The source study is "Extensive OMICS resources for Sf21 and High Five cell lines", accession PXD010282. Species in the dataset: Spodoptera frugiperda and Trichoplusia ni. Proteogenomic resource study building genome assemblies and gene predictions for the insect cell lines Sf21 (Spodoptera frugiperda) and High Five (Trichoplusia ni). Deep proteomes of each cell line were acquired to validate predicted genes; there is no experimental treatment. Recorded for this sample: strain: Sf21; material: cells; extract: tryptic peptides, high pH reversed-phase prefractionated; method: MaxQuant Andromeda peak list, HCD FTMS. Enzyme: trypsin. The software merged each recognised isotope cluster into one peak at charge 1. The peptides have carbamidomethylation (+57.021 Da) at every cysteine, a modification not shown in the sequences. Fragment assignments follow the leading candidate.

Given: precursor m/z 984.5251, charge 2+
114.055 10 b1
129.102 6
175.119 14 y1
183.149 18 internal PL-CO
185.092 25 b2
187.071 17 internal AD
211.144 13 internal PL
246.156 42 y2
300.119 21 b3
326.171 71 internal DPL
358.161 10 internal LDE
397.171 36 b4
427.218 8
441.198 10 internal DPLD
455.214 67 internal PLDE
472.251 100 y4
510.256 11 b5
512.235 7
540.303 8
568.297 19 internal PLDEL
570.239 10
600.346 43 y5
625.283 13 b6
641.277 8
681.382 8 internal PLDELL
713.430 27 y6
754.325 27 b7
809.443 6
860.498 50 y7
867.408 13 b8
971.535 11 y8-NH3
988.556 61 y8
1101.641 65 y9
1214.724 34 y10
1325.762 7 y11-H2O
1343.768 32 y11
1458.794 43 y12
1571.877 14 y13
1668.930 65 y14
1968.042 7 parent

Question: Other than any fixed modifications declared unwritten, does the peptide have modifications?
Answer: Yes - acetylation on the N-terminus.

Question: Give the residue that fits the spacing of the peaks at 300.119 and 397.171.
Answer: gap=97.052; residue=proline (P); residue mass=97.053

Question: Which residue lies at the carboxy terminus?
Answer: R (arginine).

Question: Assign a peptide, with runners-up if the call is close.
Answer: [Acetyl]-AADPLDELLQFLKPEAR
Assignment confidence: confident, 99%
Next best: none in contention

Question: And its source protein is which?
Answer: Protein HGH1 homolog (LOC118280976, A0A9R0DJQ3, Spodoptera frugiperda), residues 2 to 18.

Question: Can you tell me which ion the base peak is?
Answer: m/z 472.251 is labelled y4, which refers to the last 4 residues (PEAR), charge 1+.